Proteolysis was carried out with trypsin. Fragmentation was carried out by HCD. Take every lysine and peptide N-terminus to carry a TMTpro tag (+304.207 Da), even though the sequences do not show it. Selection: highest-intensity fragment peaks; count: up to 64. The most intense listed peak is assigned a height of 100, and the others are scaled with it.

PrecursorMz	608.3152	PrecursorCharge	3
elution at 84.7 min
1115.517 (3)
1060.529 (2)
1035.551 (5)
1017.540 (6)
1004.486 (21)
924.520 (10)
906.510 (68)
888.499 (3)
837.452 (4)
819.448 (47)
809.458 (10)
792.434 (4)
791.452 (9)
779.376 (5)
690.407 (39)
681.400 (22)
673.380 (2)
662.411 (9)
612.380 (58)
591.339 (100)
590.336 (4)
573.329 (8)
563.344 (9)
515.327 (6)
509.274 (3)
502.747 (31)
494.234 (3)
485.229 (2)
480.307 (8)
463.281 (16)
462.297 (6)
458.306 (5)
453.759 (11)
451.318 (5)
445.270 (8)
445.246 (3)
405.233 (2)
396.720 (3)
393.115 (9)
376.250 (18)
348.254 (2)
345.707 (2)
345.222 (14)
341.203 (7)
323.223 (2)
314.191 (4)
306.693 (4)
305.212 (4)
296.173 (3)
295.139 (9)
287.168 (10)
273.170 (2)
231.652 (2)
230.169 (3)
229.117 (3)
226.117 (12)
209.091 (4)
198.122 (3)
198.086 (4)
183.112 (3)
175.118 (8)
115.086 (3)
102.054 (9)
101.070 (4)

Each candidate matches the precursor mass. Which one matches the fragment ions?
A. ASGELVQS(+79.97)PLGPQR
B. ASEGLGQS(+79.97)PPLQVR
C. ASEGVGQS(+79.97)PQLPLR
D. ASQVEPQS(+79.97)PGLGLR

D, peptide ASQVEPQS(+79.97)PGLGLR. Looking at matched b and y ions, we get 3 for A, 9 for B, 3 for C and 14 for D.

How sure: 99%
Identified fragments: 591.34 -> b3 | 906.51 -> y9-H3PO4 | 612.38 -> y6 | 819.45 -> b5 | 690.41 -> b4 | 502.75 -> y9 2+ | 681.40 -> y7-H3PO4 | 1004.49 -> y9 | 376.25 -> b1 | 463.28 -> b2 | 345.22 -> y3 | 226.12 -> int PQ | 453.76 -> y9-H3PO4 2+ | 809.46 -> y8-H3PO4 | 563.34 -> a3 | 393.12 -> int PQS(+79.97) | 102.05 -> imm E | 662.41 -> a4 | 791.45 -> a5 | 445.27 -> b2-H2O | 175.12 -> y1 | 573.33 -> b3-H2O | 341.20 -> y7-H3PO4 2+ | 515.33 -> y5 | 458.31 -> y4 | 779.38 -> y7 | 1035.55 -> y10-H3PO4 | 305.21 -> cleaved tag | 306.69 -> y6 2+ | 101.07 -> imm Q | 494.23 -> y9-NH3 2+ | 229.12 -> int VE | 1115.52 -> y10-H2O | 198.12 -> int PQ-CO | 405.23 -> y8-H3PO4 2+ | 673.38 -> b4-NH3 | 348.25 -> a1